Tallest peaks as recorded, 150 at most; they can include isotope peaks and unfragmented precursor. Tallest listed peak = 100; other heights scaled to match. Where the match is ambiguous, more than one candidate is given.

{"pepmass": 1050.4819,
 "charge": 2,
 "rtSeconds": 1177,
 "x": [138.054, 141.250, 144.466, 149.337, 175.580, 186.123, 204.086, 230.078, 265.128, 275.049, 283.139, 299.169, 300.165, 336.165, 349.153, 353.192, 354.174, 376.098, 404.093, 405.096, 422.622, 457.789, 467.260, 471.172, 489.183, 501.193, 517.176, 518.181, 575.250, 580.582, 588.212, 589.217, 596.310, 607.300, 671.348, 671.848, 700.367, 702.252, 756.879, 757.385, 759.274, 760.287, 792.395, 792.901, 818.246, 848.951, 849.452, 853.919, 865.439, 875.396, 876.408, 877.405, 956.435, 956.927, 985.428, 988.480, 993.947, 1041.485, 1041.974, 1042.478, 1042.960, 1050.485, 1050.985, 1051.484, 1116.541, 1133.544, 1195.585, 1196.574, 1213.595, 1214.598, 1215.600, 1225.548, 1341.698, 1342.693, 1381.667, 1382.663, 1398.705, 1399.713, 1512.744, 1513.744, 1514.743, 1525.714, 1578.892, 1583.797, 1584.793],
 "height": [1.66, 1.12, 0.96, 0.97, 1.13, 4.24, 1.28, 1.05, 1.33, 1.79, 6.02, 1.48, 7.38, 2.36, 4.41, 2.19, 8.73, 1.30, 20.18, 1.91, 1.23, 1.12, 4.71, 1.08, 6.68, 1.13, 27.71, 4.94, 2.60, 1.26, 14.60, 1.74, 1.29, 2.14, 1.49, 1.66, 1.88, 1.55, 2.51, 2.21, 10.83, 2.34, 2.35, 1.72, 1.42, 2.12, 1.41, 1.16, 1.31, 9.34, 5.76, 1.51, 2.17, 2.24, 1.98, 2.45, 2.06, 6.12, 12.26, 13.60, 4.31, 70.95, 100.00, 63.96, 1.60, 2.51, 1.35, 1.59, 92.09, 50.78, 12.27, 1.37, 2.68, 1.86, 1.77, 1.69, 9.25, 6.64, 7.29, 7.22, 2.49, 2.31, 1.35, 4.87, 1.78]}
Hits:
- C[Pyro-carbamidomethyl]MELANGKPQIRSGPEC[Carbamidomethyl]GL (leaning)
Neutral mass: 2098.949 Da
Assignments: 349.153 is y3+ +C[Carbamidomethyl]GL; 575.250 is y5+ +PE; 875.396 is y8+ +RSG; 988.480 is y9+ +I; 1116.541 is y10+ +Q; 1213.595 is y11+ +P; 607.300 is y11++; 1341.698 is y12+ +K; 671.348 is y12++; 1398.705 is y13+ +G; 1512.744 is y14+ +N; 756.879 is y14++; 1583.797 is y15+ +A; 792.395 is y15++; 848.951 is y16++ +L; 275.049 is b2+ +C[Pyro-carbamidomethyl]M; 404.093 is b3+ +E; 517.176 is b4+ +L; 588.212 is b5+ +A; 702.252 is b6+ +N; 759.274 is b7+ +G; 1225.548 is b11+; 1381.667 is b12+ +R; 1525.714 is b14+ +SG; 956.435 is b17++ +PEC[Carbamidomethyl]; 1195.585 is y11-H2O+; 1196.574 is y11-NH3+; 376.098 is a3+; 489.183 is a4+; 1041.485 is precursor-H2O++; 1041.974 is precursor-NH3++; 1050.485 is precursor++; 186.123 is internal GK; 299.169 is internal LAN; 300.165 is internal NGK; 405.096 is b3+ isotope; 518.181 is b4+ isotope; 589.217 is b5+ isotope; 671.848 is y12++ isotope; 757.385 is y14++ isotope; 792.901 is y15++ isotope; 849.452 is y16++ isotope; 876.408 is y8+ isotope; 877.405 is y8+ 2nd isotope; 1042.478 is precursor-NH3++ isotope; 1050.985 is precursor++ isotope; 1051.484 is precursor++ 2nd isotope; 1214.598 is y11+ isotope; 1215.600 is y11+ 2nd isotope; 1342.693 is y12+ isotope; 1382.663 is b12+ isotope; 1399.713 is y13+ isotope; 1513.744 is y14+ isotope; 1514.743 is y14+ 2nd isotope; 1584.793 is y15+ isotope

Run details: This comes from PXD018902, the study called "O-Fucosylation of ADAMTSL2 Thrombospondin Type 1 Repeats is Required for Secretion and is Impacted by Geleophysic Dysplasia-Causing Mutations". Sample: Mus musculus. Experimental condition: strain: HEK293T (expression host); material: purified recombinant ADAMTSL2-Myc-6xHis protein. Peptides were produced with chymotrypsin as the protease. Mass spectrometer: Q Exactive. Fragmentation method: HCD.